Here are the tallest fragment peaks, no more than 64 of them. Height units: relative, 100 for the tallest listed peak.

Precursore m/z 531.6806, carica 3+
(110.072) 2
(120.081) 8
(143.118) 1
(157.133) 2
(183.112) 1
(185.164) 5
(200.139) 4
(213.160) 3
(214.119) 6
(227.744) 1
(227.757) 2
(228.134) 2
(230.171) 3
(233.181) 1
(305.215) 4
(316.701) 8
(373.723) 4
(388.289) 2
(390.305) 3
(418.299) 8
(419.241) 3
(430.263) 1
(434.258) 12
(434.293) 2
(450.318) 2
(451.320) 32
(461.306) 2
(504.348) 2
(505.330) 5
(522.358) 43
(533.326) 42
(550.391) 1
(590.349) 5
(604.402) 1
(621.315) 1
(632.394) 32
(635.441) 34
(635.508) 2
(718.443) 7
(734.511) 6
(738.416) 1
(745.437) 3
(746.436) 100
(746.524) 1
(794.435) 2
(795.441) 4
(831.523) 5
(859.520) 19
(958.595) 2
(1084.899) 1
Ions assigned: {"185.164": "IV-CO internal", "200.139": "NI-CO internal", "213.160": "IV internal", "214.119": "VN internal", "228.134": "NI internal", "305.215": "cleaved tag", "434.258": "b1", "434.293": "y1-NH3", "451.320": "y1", "504.348": "y2-H2O", "505.330": "a2", "522.358": "y2", "533.326": "b2", "604.402": "a3", "632.394": "b3", "635.441": "y3", "718.443": "a4", "734.511": "y4", "746.436": "b4", "831.523": "a5", "859.520": "b5", "958.595": "b6"}
Putative peptide: (+304.21)-EVVNIVLAK(+304.21)
Posterior probability: 99%
Close rivals: none
PTMs: a TMTpro tag on the N-terminus and a TMTpro tag on K9 | Chemical formula: C61[13C]14H131N13[15N]4O19 | Intensity explained: 83% | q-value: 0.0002 | Protein's organism: Homo sapiens

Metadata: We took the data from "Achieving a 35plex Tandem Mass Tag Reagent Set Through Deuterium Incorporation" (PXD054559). Taxon: Homo sapiens. The sample: material: cells. Protease used: trypsin. Ion dissociation was performed by HCD.